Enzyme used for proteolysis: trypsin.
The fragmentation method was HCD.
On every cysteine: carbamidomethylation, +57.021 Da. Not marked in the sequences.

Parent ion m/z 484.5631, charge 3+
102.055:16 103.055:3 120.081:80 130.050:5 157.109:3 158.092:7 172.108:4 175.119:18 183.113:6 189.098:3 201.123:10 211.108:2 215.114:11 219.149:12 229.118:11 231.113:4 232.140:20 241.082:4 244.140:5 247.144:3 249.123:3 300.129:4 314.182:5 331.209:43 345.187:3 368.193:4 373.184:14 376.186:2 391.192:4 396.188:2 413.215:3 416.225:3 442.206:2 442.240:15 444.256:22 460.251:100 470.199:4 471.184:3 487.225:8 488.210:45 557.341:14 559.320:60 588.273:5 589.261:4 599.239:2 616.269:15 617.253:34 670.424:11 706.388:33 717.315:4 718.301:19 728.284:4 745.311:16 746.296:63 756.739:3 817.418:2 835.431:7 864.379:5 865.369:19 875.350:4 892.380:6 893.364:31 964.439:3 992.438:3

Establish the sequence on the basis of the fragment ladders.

A precursor at m/z 484.5631 with charge 3+ means a neutral mass of 1450.667 Da.

The y series is read from the C-terminus and starts from water plus a proton (19.018):
y1 175.119: +156.101 = R
y2 232.140: +57.021 = G
y3 331.209: +99.069 = V
y4 460.251: +129.042 = E
y5 559.320: +99.069 = V
y6 706.388: +147.068 = F
y7 835.431: +129.043 = E
Delta (MH+ - last y): 616.24 = an unassigned stretch

Stepping through the b ions from the N-terminus, beginning from a proton (1.007):
b2 244.140: +243.133 = a mass that would fit D + K, or R + S
b3 373.184: +129.044 = E
b4 488.210: +115.026 = perhaps D
b5 617.253: +129.043 = E
b6 746.296: +129.043 = E
b7 893.364: +147.068 = F
b8 992.438: +99.074 = V

Reading, N- to C-terminus: [243.133]E[115.026]EEFVEVGR (unresolved stretches are given as masses).

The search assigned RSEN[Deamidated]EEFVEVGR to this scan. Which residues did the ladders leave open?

243.133 Da is RS, whose residues add up to 243.133.
115.026 Da is N[Deamidated], whose residues add up to 115.027.
Total: 1450.669 Da calculated, 1450.667 Da from the precursor.

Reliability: very high
Fragment annotation:
  460.251 y4
  120.081 imm. F
  746.296 b6
  559.320 y5
  488.210 b4
  331.209 y3
  617.253 b5
  706.388 y6
  893.364 b7
  232.140 y2
  718.301 a6
  865.369 a7
  175.119 y1
  102.055 imm. E
  442.240 y4-H2O
  373.184 b3
  219.149 internal-FV-CO
  215.114 y2-NH3
  229.118 internal-VE
  201.123 internal-VE-CO
  158.092 y1-NH3
  835.431 y7
  314.182 y3-NH3
  244.140 b2
  728.284 b6-H2O
  589.261 a5
  875.350 b7-H2O
  470.199 b4-H2O
  345.187 a3
  471.184 b4-NH3
  964.439 a8
  247.144 internal-FV
  992.438 b8
  157.109 y1-H2O
  599.239 b5-H2O
  817.418 y7-H2O
  376.186 internal-EFV
  211.108 internal-VE-H2O